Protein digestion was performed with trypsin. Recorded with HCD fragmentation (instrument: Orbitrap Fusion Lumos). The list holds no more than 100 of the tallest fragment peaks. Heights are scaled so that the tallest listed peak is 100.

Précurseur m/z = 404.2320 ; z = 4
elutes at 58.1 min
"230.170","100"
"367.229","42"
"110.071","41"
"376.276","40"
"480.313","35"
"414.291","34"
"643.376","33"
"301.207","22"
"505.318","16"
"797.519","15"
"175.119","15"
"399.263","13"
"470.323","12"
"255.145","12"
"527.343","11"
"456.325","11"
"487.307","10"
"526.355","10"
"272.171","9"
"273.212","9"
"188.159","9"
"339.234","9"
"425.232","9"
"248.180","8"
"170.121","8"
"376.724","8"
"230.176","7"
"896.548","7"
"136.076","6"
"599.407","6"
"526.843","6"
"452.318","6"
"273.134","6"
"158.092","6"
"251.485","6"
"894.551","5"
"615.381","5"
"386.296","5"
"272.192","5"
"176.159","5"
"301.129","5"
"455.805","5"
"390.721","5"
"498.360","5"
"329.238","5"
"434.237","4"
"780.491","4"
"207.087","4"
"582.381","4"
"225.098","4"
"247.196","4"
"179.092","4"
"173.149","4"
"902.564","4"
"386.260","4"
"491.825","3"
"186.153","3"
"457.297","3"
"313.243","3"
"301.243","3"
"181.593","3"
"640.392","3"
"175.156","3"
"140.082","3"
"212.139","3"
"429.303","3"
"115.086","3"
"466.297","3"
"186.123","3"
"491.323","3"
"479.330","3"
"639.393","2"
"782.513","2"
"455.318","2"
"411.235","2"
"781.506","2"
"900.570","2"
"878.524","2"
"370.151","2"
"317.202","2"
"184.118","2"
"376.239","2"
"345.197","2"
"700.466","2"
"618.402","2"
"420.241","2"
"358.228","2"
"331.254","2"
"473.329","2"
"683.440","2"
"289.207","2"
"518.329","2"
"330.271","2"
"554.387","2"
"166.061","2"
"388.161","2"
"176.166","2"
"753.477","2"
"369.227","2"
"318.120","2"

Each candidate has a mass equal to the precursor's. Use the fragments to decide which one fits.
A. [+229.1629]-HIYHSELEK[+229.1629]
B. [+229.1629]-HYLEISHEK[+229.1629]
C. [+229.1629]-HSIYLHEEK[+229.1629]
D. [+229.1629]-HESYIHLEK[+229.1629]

[+229.1629]-HIYHSELEK[+229.1629], listed as A. Matched ions (b and y): 9 for A, 5 for B, 4 for C and 5 for D.

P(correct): 99%
Assignments:
110.071: imm. H
136.076: imm. Y
184.118: b1++
230.170: cleaved tag
339.234: a1
367.229: b1
370.151: int YHS-H2O
376.276: y1
388.161: int YHS
390.721: b4++
425.232: b5-H2O++
434.237: b5++
452.318: a2
480.313: b2
487.307: y2-H2O
505.318: y2
615.381: a3
618.402: y3
643.376: b3